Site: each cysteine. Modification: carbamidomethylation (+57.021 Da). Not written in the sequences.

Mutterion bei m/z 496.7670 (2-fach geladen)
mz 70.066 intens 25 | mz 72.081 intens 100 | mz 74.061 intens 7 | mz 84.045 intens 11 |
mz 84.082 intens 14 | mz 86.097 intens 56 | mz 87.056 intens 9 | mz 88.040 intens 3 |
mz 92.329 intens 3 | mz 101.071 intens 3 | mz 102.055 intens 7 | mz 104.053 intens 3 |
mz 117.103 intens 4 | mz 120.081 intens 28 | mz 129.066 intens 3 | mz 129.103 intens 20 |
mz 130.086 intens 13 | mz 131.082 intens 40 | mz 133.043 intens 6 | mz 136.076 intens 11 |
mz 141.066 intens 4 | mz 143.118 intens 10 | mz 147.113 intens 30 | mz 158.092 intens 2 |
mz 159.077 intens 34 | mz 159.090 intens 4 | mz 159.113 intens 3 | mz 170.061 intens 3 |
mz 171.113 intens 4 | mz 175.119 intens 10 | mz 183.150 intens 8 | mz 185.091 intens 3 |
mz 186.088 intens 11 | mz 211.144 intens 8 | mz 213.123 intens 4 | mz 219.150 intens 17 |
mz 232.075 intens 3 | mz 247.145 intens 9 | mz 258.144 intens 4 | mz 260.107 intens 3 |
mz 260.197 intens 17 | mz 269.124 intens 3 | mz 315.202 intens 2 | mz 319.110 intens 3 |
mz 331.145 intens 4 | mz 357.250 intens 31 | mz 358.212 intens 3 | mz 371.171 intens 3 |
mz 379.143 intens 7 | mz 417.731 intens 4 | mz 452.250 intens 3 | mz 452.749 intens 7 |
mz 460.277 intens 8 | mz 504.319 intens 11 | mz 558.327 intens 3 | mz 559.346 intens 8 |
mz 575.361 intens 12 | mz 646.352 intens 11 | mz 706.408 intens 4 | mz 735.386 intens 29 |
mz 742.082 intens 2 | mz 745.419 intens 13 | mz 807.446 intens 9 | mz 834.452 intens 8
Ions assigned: imm. V = 72.081, imm. L/I = 86.097, a2 = 131.082, b2 = 159.077, y3 = 357.250, y1 = 147.113, y6 = 735.386, imm. F = 120.081, imm. P = 70.066, y1-H2O = 129.103, y2 = 260.197, imm. K-NH3 = 84.082, y1-NH3 = 130.086, y5 = 575.361, y4 = 504.319, AV-CO internal = 143.118, y7 = 834.452, PI-CO internal = 183.150, PI internal = 211.144, CAF internal = 379.143, imm. C(cam) = 133.043, b3 = 258.144, AVC internal = 331.145, b2-H2O = 141.066, AV internal = 171.113, y7²⁺ = 417.731, VC internal = 260.107, FPI internal = 358.212, y5-NH3 = 558.327, CA internal = 232.075
Peptide matches:
#1 SAVCAFPIK, probability 0.99
Precursor mass error: +3.4 ppm
Cleavages seen: 7 of 8
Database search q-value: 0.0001
Protein match: Hepatocyte growth factor receptor (Met, P16056)
Species: Mus musculus

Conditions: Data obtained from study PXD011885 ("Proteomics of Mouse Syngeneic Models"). This sample is of Mus musculus origin. Experimental condition: strain: 4T1; tumor type: breast cancer; extract: membrane-enriched fraction. Digest: trypsin. The instrument in this experiment was Q Exactive; ions were fragmented by HCD.